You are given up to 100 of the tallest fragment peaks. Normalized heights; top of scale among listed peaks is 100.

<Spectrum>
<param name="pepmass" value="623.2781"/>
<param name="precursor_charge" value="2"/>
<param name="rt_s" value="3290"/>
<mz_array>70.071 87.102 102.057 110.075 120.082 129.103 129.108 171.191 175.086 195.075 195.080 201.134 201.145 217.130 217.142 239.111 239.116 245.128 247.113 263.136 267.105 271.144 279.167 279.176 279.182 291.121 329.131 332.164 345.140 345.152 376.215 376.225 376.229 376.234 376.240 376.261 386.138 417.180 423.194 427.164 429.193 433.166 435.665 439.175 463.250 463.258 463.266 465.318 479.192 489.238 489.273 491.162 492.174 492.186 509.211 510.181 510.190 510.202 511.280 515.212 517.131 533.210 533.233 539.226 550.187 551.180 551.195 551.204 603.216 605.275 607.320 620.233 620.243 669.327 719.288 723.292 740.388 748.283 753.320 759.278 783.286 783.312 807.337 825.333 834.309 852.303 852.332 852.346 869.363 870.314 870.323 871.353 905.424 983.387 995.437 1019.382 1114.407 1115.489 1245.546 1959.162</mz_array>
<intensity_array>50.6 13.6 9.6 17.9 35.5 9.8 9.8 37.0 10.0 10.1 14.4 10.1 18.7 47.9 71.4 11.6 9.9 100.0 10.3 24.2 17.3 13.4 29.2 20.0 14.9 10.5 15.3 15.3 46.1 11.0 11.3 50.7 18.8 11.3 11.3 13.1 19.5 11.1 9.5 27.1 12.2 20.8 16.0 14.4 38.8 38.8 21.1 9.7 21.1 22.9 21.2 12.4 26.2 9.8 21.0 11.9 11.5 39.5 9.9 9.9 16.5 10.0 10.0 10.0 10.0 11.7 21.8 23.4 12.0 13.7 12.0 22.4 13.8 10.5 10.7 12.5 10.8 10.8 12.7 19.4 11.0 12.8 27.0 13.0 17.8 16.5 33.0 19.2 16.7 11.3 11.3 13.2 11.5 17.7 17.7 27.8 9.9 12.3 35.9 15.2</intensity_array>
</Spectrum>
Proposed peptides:
* SEQM(ox)QYSPFL [99%]
PTMs: oxidation on M4
Elemental formula: C55H80N12O19S
Theoretical neutral mass: 1244.5383 Da
Error: +2.7 ppm
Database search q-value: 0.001
Protein's organism: Homo sapiens
Marked peaks: y2 279.167, y3 376.225, y4 463.258, b3 345.140, b4 492.174, b5 620.233, b6 783.286, b7 870.323, b9 1114.407, b5-NH3 603.216, b6-CH4SO 719.288, b7-H2O 852.332, parent 1245.546, E immonium 102.057, F immonium 120.082

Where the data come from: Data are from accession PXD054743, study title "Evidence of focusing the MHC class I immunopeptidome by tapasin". Sampled organism(s): Homo sapiens. Recorded for this sample: strain: LCL 721.220; material: B-lymphoblast cell line; genotype: HLA-B*44:05 W147A mutant with tapasin; extract: MHC class I immunoaffinity purified peptides, acid eluted; fraction: 4. The peptides were not produced by a protease digestion step. MS instrument: TripleTOF 5600.